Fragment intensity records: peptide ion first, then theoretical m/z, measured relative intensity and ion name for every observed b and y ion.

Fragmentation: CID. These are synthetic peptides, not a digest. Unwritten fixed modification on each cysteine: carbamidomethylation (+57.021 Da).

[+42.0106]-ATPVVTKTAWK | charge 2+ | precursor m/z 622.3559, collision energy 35
(215.103 100) b2+; (312.155 100) b3+; (333.192 300) y2+; (404.229 200) y3+; (411.224 400) b4+; (417.248 200) y7++
(466.782 200) y8++; (505.277 500) y4+; (510.292 200) b5+; (515.308 9999) y9++; (565.832 2300) y10++; (633.372 300) y5+
(734.420 1600) y6+; (833.488 1899) y7+; (911.520 200) b9+; (932.556 500) y8+; (1029.609 1300) y9+

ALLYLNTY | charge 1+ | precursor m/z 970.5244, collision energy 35
(298.213 500) b3+; (397.172 375) y3+; (461.276 3999) b4+; (510.256 1125) y4+; (574.360 7123) b5+; (673.319 3000) y5+
(688.403 4250) b6+; (786.403 2125) y6+; (789.451 9999) b7+

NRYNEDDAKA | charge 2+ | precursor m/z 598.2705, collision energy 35
(218.150 800) y2+; (271.151 300) b2+; (289.187 3200) y3+; (339.154 100) b5++; (396.667 100) b6++; (404.214 1899) y4+
(434.215 400) b3+; (463.199 500) y8++; (519.241 1100) y5+; (541.249 200) y9++; (548.258 300) b4+; (553.747 1200) b9++
(677.300 1999) b5+; (762.326 100) y7+; (792.327 2199) b6+; (907.354 9101) b7+; (925.390 300) y8+; (978.391 9999) b8+

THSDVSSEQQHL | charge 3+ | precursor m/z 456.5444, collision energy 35
(199.113 549) y3++; (239.114 220) b2+; (263.143 1648) y4++; (269.161 2087) y2+; (270.624 549) b5++; (314.140 3296) b6++
(326.146 439) b3+; (327.664 1758) y5++; (357.656 1208) b7++; (371.180 9999) y6++; (397.219 6152) y3+; (414.696 3186) y7++
(422.178 5932) b8++; (441.173 2307) b4+; (486.207 4065) b9++; (521.744 220) y9++; (525.278 9228) y4+; (540.241 4614) b5+
(550.236 2966) b10++; (565.260 330) y10++; (618.766 3296) b11++; (627.273 5605) b6+; (654.321 2417) y5+; (714.305 1428) b7+
(741.353 2417) y6+; (828.385 220) y7+; (843.348 549) b8+

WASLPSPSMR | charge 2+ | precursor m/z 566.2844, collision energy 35
(258.124 1000) b2+; (337.668 200) y6++; (345.156 800) b3+; (458.240 1500) b4+; (490.244 300) y4+; (577.276 200) y5+
(642.325 100) b6+; (674.329 9999) y6+; (787.413 700) y7+; (874.445 2700) y8+; (945.482 100) y9+

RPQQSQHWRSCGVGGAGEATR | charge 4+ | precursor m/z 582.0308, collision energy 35
(175.119 476) y1+; (254.161 476) b2+; (255.643 238) b4++; (267.138 238) y5++; (276.167 476) y2+; (302.656 714) y6++
(347.204 3095) y3+; (350.174 476) b8+++; (359.678 476) y8++; (363.188 238) b6++; (402.208 476) b9+++; (409.212 238) y9++
(426.539 476) y13+++; (431.718 1190) b7++; (437.723 476) y10++; (476.246 2619) y4+; (484.562 1904) b11+++; (488.565 714) y14+++
(503.569 3571) b12+++; (510.278 1190) b4+; (517.738 1904) y11++; (524.757 3095) b8++; (533.268 9047) y5+; (534.251 3808) y15+++
(536.592 5712) b13+++; (555.599 8095) b14+++; (561.254 9999) y12++; (574.606 4760) b15+++; (576.938 2142) y16+++; (597.310 476) b5+
(598.285 3095) b16+++; (602.808 476) b9++; (604.305 1428) y6+; (617.292 476) b17+++; (639.304 714) y13++; (646.324 476) b10++
(648.634 476) y18+++; (660.306 1904) b18+++; (661.326 2380) y7+; (683.986 952) b19+++; (691.321 476) y19+++; (717.668 714) b20+++
(718.348 7616) y8+; (723.672 1190) y20+++; (725.369 1190) b6+; (726.339 952) b11++; (732.344 1428) y14++; (754.850 4523) b12++
(800.874 1904) y15++; (804.384 8095) b13++; (832.895 2142) b14++; (861.406 3808) b15++; (862.428 1904) b7+; (874.438 476) y10+
(896.924 1666) b16++; (925.435 476) b17++; (989.956 476) b18++; (1025.475 476) b19++; (1034.468 476) y11+

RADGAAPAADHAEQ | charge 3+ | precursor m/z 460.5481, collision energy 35
(147.076 500) y1+; (271.638 200) b6++; (320.164 700) b7++; (347.156 100) y3+; (355.683 600) b8++; (391.201 700) b9++
(419.688 5200) y8++; (448.715 100) b10++; (471.231 200) b5+; (517.244 100) b11++; (542.268 2900) b6+; (552.763 600) b12++
(599.242 400) y5+; (617.284 9999) b13++; (670.279 500) y6+; (710.358 100) b8+; (741.316 300) y7+; (838.369 200) y8+

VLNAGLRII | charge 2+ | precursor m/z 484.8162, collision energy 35
(213.160 3300) b2+; (245.186 1400) y2+; (327.203 2099) b3+; (362.727 1100) b7++; (378.740 1700) y7++; (398.240 3601) b4+
(401.287 2600) y3+; (419.269 4799) b8++; (435.282 1000) y8++; (455.261 1100) b5+; (514.371 1600) y4+; (568.345 700) b6+
(571.393 7001) y5+; (642.430 2600) y6+; (724.446 2400) b7+; (756.473 9999) y7+; (837.531 1800) b8+; (869.557 100) y8+

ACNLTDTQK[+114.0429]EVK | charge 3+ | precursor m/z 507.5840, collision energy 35
(147.113 300) y1+; (232.075 1600) b2+; (246.181 1300) y2+; (309.184 200) y4++; (346.118 400) b3+; (373.214 300) y5++
(375.224 600) y3+; (423.738 1800) y6++; (459.202 4299) b4+; (481.251 1200) y7++; (531.775 2099) y8++; (560.250 500) b5+
(573.764 400) b9++; (588.317 1200) y9++; (617.362 1700) y4+; (638.285 1200) b10++; (645.338 9999) y10++; (675.277 1000) b6+
(687.820 1500) b11++; (725.354 800) y11++; (745.420 500) y5+; (776.324 200) b7+; (846.468 200) y6+; (904.383 100) b8+
(961.495 300) y7+; (1062.543 400) y8+